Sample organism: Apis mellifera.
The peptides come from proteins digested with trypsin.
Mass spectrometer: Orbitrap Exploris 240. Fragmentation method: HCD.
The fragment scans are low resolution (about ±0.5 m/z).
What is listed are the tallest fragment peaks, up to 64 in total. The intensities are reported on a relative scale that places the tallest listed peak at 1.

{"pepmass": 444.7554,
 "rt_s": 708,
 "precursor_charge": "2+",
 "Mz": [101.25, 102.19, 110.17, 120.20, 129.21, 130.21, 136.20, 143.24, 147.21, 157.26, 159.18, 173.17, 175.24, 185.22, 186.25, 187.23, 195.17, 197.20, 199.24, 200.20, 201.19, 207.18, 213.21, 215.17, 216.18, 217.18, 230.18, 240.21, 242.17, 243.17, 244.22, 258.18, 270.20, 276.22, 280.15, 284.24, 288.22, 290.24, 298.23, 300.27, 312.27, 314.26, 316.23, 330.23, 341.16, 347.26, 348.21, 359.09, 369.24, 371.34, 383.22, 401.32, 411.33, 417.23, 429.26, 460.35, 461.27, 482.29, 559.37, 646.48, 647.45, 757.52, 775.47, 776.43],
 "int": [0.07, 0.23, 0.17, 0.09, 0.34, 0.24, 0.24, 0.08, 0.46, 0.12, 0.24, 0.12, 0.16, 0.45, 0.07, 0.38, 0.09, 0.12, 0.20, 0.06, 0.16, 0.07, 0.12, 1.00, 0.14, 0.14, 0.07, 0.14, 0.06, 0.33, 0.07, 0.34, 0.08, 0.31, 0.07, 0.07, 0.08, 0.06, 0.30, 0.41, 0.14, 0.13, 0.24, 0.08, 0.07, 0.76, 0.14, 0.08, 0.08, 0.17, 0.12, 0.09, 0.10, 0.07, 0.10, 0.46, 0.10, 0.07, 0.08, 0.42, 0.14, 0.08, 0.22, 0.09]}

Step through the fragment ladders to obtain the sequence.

Converting the precursor at m/z 444.7554 (2+) to neutral mass gives 887.496 Da.

y series, C-terminal end first, starting from the mass of water plus a proton (19.018):
y1 147.21: +128.19 = K/Q
y2 276.22: +129.01 = E
y3 347.26: +71.04 = A
y4 460.35: +113.09 = L/I
y5 559.37: +99.02 = V
y6 646.48: +87.11 = S
y7 775.47: +128.99 = E
The last y ion falls 113.03 short of MH+, which corresponds to L/I

b series, read from the N-terminus, starting from a proton (1.007):
b2 243.17: +242.16 = a gap that may be E + L/I, or K/Q + N (this step gives no order)
b? 429.26: +186.09 = a gap that may be W, or A + D, or E + G, or S + V (this step gives no order)

The matched sequence, IESVIAEK, has a theoretical mass of 887.496 Da. The ladders do not distinguish L from I or K from Q.

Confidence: 0.99
Marked peaks: {"129.21": "y1-18", "147.21": "y1", "215.17": "a2", "243.17": "b2", "258.18": "y2-18", "276.22": "y2", "280.15": "y5(2+)", "312.27": "b3-18", "347.26": "y3", "401.32": "a4", "411.33": "b4-18", "429.26": "b4", "460.35": "y4", "461.27": "y4 isotope", "559.37": "y5", "646.48": "y6", "647.45": "y6 isotope", "757.52": "y7-18", "775.47": "y7", "776.43": "y7 isotope"}